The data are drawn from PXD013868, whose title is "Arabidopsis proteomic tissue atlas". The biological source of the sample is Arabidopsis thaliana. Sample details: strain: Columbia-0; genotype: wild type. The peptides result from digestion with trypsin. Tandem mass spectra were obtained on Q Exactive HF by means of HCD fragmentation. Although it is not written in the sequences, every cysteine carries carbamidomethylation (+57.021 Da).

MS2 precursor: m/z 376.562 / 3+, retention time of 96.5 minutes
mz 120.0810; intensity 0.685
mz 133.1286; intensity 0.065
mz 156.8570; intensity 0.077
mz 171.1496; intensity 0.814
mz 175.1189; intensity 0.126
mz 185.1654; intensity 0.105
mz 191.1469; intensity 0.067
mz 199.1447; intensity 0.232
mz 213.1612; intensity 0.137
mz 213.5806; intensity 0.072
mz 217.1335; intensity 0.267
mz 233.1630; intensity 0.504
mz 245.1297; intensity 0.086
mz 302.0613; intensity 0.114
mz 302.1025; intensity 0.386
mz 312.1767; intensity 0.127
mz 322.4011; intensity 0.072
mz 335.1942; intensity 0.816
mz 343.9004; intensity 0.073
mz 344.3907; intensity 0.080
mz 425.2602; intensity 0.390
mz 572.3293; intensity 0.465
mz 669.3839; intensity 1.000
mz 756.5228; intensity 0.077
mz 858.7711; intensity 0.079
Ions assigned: y1 +R at 175.1189 | y2 +H at 312.1767 | y3 +L at 425.2602 | y4 +F at 572.3293 | y5 +P at 669.3839 | y5^2+ at 335.1942 | b2 +VV at 199.1447 | a2 at 171.1496 | int. VL-CO at 185.1654 | int. VL at 213.1612 | int. FP-CO at 217.1335 | int. FP at 245.1297 | immonium F at 120.0810
Shortlist:
1. VVLFPFLHR (confident, 99%)
Molecular formula: C57H86N14O10
Calculated mass: 1126.6651 Da
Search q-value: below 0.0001
Neutral mass: 1126.664 Da
Residues whose order the peaks leave open: L3-F4